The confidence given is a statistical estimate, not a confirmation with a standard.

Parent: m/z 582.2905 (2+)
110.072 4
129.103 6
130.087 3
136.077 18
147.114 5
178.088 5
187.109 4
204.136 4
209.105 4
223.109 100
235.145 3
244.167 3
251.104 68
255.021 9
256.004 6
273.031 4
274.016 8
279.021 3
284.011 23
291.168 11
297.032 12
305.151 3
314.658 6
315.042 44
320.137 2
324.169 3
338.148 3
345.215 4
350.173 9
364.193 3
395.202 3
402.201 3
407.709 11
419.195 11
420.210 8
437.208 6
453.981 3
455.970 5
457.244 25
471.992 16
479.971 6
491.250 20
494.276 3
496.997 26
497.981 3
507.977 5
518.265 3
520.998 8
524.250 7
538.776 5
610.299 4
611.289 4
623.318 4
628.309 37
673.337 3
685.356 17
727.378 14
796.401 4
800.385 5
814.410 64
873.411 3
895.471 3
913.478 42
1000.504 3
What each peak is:
m/z 110.07: imm(H)
m/z 129.10: y1-H2O
m/z 130.09: y1-NH3
m/z 136.08: imm(Y)
m/z 147.11: y1
m/z 187.11: y2-NH3
m/z 204.14: y2
m/z 209.11: internal-HA
m/z 223.11: a2
m/z 251.10: b2
m/z 291.17: y3
m/z 314.66: y6 2+
m/z 320.14: internal-HAE-H2O
m/z 324.17: internal-SVH
m/z 338.15: internal-HAE
m/z 350.17: b3
m/z 364.19: y7 2+
m/z 402.20: y4-H2O
m/z 407.71: y8 2+
m/z 419.20: b4-H2O
m/z 420.21: y4
m/z 437.21: b4
m/z 457.24: y9 2+
m/z 491.25: y5
m/z 518.27: b5-H2O
m/z 538.78: y10 2+
m/z 610.30: y6-H2O
m/z 628.31: y6
m/z 673.34: b6
m/z 727.38: y7
m/z 796.40: y8-H2O
m/z 814.41: y8
m/z 873.41: b8
m/z 895.47: y9-H2O
m/z 913.48: y9
Top candidate: SYVSVHAESGK
Confidence: very high, 99%
Mods: none
Molecular formula: C50H78N14O18
Error: +3.9 ppm
Matched intensity: 68%
Observed mass: 1162.566 Da
Stretches of unproven order: none

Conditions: Species of origin: Homo sapiens. Tandem mass spectra were obtained by HCD.